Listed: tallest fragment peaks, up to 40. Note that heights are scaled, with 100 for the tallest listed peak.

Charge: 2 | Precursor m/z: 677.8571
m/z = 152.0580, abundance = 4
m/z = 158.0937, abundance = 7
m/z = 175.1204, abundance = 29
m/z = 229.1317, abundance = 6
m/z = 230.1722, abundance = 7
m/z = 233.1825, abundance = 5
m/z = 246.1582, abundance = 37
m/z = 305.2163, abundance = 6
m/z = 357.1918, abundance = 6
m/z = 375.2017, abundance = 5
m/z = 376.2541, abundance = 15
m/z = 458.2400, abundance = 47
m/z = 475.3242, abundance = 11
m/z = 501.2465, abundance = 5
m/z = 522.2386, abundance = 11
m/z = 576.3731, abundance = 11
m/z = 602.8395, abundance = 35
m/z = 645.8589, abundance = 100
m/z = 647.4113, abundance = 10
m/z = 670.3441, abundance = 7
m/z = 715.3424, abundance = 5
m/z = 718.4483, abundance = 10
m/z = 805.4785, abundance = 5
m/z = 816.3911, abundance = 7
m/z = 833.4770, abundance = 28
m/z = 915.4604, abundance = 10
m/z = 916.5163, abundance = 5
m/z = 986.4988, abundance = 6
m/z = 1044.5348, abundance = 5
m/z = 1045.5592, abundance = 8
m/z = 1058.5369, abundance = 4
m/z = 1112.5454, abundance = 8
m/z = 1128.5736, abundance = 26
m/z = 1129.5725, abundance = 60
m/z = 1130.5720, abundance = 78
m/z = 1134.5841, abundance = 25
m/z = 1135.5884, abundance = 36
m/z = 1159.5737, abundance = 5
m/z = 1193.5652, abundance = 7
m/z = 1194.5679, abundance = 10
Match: [+304.2071]-AVTAADM[+15.9949]EAR (secure)
Calculated monoisotopic mass: 1353.6883 Da
Mass error: +8.4 ppm
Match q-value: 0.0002
Protein's organism: Mus musculus
Precursor neutral mass: 1353.700 Da
Stretches of unproven order: none
Matched peaks:
158.0937	y1-NH3
175.1204	y1
229.1317	y2-NH3
246.1582	y2
305.2163	tag ion
357.1918	y3-H2O
375.2017	y3
376.2541	b1
458.2400	y4-CH4SO
475.3242	b2
522.2386	y4
576.3731	b3
645.8589	precursor-CH4SO++
647.4113	b4
715.3424	y7-CH4SO
718.4483	b5
805.4785	a6
816.3911	y8-CH4SO
833.4770	b6
915.4604	y9-CH4SO
916.5163	b7-CH4SO
1045.5592	b8-CH4SO

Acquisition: Sample organism: Mus musculus. Recorded for this sample: run type: fraction series; material: neocortex; fraction: basic pH fraction 42. The protease used was trypsin. Note that the data were acquired on Orbitrap Exploris 480 with HCD fragmentation.